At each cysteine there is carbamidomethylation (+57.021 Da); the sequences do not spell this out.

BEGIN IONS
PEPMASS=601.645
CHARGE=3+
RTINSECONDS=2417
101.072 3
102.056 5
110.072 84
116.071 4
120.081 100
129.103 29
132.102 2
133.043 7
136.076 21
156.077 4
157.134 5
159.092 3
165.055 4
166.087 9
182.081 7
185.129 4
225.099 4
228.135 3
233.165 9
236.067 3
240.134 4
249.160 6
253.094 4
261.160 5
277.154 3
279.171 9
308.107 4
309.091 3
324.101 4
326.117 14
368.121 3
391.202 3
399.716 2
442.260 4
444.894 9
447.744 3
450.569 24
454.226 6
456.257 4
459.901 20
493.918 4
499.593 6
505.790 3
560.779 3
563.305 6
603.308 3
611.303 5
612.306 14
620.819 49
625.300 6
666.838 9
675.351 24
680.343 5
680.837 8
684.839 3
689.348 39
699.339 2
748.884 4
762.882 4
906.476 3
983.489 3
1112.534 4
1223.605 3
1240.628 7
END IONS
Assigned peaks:
- immonium F, 120.081
- immonium H, 110.072
- b10^2, 620.819
- b11^2, 689.348
- b10-17^2, 612.306
- y1, 166.087
- y2, 279.171
- b11-17^2, 680.837
- b10, 1240.628
- y2-18, 261.160
- b11-18^2, 680.343
- immonium E, 102.056
- DH internal, 253.094
- DH-28 internal, 225.099
- b12^2, 762.882
- b2-18, 240.134
- b7^2, 456.257
- immonium Q, 101.072
- b6-17^2, 391.202
- b7-17^2, 447.744
- b8^2, 505.790
- DDH internal, 368.121
- b10-17, 1223.605
- b6^2, 399.716
Leading candidate: KEQRQQLVDDHFLF
Assignment confidence: 99%
PTMs: none
Formula: C81H123N23O24
Calculated mass: 1801.9111 Da
Neutral mass: 1801.913 Da

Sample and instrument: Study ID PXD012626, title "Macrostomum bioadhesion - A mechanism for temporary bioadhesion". Species: Macrostomum lignano. Conditions of this sample: strain: DV1; material: tail tissue; extract: deglycosylated. Cleavage enzyme: Lys-N. Spectra were acquired by HCD fragmentation; the instrument was Q Exactive.